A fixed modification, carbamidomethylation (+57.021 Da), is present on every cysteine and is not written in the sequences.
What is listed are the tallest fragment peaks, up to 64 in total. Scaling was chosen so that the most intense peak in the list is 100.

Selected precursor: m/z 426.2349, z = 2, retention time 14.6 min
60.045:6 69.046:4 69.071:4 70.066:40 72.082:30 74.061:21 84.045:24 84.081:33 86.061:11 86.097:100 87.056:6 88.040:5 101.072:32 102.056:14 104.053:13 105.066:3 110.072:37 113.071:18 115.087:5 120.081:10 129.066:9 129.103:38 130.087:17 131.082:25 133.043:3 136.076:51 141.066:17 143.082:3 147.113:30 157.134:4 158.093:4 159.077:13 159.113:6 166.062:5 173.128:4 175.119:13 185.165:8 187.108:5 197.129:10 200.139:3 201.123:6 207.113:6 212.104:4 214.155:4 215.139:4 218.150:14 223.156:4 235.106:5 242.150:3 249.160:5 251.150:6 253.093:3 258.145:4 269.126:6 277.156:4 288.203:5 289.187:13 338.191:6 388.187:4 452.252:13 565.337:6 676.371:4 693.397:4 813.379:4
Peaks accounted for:
147.11 → y1
218.15 → y2
289.19 → y3
452.25 → y4
565.34 → y5
693.40 → y6
159.08 → b2
129.10 → y1-H2O
130.09 → y1-NH3
200.14 → y2-H2O
201.12 → y2-NH3
676.37 → y6-NH3
141.07 → b2-H2O
269.13 → b3-H2O
131.08 → a2
74.06 → immonium T
84.05 → immonium Q-NH3
84.08 → immonium K-NH3
86.10 → immonium L/I
101.07 → immonium Q
136.08 → immonium Y
Best match: GTQIYAAK
Estimated confidence: 0.99
Calculated monoisotopic mass: 850.4549 Da; Mass error: +0.4 ppm; Backbone bonds with an ion: 6 of 7; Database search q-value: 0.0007; Species: Homo sapiens; Measured neutral mass: 850.455 Da; Residues the ladder does not order: G1-T2

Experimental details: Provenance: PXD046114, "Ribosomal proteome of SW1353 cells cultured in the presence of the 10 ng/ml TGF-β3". Taxon: Homo sapiens. Recorded for this sample: strain: SW1353; material: isolated ribosomes (cytoplasmic fraction); treatment: control (medium refresh); time: 3 days; medium: DMEM high glucose with 10% fetal calf serum; extract: sucrose cushion ribosome pellet. Proteolysis: trypsin. The experiment used Q Exactive HF as its mass spectrometer.